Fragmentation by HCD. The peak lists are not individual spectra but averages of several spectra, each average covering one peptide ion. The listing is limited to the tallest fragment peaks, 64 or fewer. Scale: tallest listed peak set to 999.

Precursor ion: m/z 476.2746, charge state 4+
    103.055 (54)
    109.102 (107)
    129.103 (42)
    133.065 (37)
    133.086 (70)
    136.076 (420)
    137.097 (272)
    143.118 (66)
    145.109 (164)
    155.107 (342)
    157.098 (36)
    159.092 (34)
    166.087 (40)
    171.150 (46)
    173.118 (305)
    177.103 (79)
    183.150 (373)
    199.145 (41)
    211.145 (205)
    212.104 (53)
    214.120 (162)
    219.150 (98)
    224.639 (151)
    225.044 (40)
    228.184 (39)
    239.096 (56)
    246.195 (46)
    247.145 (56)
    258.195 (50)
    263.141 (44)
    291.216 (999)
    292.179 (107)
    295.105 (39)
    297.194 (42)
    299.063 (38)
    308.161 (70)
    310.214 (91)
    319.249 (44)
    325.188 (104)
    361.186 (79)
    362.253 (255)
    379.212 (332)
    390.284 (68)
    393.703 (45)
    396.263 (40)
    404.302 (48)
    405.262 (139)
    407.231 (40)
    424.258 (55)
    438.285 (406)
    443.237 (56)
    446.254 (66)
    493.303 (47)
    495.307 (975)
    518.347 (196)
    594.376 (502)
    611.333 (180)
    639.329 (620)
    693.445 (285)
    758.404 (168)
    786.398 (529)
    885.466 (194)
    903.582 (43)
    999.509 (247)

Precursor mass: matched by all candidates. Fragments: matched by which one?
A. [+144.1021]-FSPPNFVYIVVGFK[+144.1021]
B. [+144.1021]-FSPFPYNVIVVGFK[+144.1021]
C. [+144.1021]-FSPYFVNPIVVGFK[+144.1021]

The answer is [+144.1021]-FSPYFVNPIVVGFK[+144.1021], option C. Matched ions (b and y): 7 for A, 7 for B and 12 for C.

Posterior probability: 0.99
Assigned peaks:
ion	m/z
y1+	291.216
y2+	438.285
y3+	495.307
y4+	594.376
y5+	693.445
y7+	903.582
b1+	292.179
b2+	379.212
b4+	639.329
b5+	786.398
b6+	885.466
b7+	999.509
a4+	611.333
a5+	758.404
int. VG-CO	129.103
int. VG	157.098
int. VV-CO	171.150
int. PI-CO	183.150
int. VV	199.145
int. PI	211.145
int. NP	212.104
int. VN	214.120
int. FV-CO	219.150
int. FV	247.145
int. PIV	310.214
int. NPI	325.188
int. FVN	361.186
int. VNPI	424.258
imm(Y)	136.076
intact tag	145.109